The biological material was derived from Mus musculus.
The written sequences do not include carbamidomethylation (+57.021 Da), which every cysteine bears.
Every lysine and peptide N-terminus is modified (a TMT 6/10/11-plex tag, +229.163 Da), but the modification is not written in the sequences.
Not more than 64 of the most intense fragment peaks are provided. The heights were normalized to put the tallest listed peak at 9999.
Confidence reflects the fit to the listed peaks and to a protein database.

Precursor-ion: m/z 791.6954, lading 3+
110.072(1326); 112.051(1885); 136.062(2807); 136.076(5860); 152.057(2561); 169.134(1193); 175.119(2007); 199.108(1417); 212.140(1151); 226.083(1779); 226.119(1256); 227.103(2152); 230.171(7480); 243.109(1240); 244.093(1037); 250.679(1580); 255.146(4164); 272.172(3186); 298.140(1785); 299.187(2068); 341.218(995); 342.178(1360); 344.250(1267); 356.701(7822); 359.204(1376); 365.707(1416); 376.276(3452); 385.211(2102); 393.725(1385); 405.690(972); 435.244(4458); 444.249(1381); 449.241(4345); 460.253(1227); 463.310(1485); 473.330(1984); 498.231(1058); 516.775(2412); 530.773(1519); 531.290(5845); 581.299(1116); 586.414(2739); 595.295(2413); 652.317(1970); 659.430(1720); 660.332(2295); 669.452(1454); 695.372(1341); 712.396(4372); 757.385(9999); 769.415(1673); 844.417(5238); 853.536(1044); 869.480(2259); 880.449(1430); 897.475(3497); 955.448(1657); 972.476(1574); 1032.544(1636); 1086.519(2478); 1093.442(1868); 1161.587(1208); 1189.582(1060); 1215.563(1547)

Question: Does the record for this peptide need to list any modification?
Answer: Yes, the peptide has phosphorylation on S4.

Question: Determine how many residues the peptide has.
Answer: Its length is 19 residues.

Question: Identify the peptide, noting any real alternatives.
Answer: RAAS[+79.9663]DGQYENQSPEATSPR (99%)

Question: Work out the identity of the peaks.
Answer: 757.385 -> y7, 356.701 -> b5-98^2, 230.171 -> tag ion, 136.076 -> imm. Y, 531.290 -> y5, 844.417 -> y8, 712.396 -> b5-98, 449.241 -> b7-98^2, 255.146 -> y2-17, 897.475 -> b7-98, 272.172 -> y2, 1086.519 -> y10, 595.295 -> b9-98^2, 660.332 -> y6, 227.103 -> PE internal, 385.211 -> b6-98^2, 299.187 -> b4-98^2, 175.119 -> y1, 652.317 -> b10-98^2, 298.140 -> PEA internal, 226.083 -> EN-18 internal, 769.415 -> b6-98, 955.448 -> y9-17, 972.476 -> y9, 1215.563 -> y11, 530.773 -> b8-98^2, 199.108 -> PE-28 internal, 359.204 -> y3, 342.178 -> y3-17, 243.109 -> NQ internal, 460.253 -> y4, 1189.582 -> b9-98, 498.231 -> b7^2, 244.093 -> EN internal, 405.690 -> b5^2

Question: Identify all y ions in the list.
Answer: y1, y2, y3, y4, y5, y6, y7, y8, y9, y10 and y11.

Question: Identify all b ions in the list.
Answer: b5 and b7.

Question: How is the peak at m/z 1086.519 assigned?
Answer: The peak at m/z 1086.519 is y10: the last 10 residues (NQSPEATSPR), charge 1+.

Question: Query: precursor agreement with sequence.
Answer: The mass error is +2.0 ppm, as the calculated m/z is 791.6938.